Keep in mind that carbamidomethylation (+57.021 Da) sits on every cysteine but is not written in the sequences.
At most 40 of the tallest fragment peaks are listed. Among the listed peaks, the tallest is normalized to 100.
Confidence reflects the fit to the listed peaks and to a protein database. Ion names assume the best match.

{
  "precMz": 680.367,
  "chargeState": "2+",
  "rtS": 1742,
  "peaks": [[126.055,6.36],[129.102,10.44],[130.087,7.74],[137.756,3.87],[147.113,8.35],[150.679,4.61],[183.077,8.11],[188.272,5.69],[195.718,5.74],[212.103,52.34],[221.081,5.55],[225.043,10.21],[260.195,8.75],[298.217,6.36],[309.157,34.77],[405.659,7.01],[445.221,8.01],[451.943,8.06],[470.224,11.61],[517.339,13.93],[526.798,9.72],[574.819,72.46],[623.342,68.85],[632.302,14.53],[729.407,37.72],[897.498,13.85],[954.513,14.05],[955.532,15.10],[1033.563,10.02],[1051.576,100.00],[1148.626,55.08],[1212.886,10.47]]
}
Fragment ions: [(147.113, "y1 +K"), (260.195, "y2 +I"), (517.339, "y4 +EK"), (729.407, "y6 +PD"), (897.498, "y8 +PA"), (954.513, "y9 +G"), (1051.576, "y10 +P"), (1148.626, "y11 +P"), (574.819, "y11^2+"), (623.342, "y12^2+ +P"), (212.103, "b3 +GGP"), (309.157, "b4 +P"), (129.102, "y1-H2O"), (130.087, "y1-NH3"), (1033.563, "y10-H2O"), (445.221, "b6-H2O"), (470.224, "int(PDEK)")]
Candidate: GGPPPGPAPDEKIK [0.99]
Modified residues: none
Chemical formula: C61H98N16O19
Theoretical neutral mass: 1358.7194 Da
Intensity explained: 81%
Order taken from the database: P7-A8, P9-D10, E11-K12

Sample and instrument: The analysed material came from Homo sapiens. The proteins underwent trypsin digestion. The data were collected using HCD fragmentation.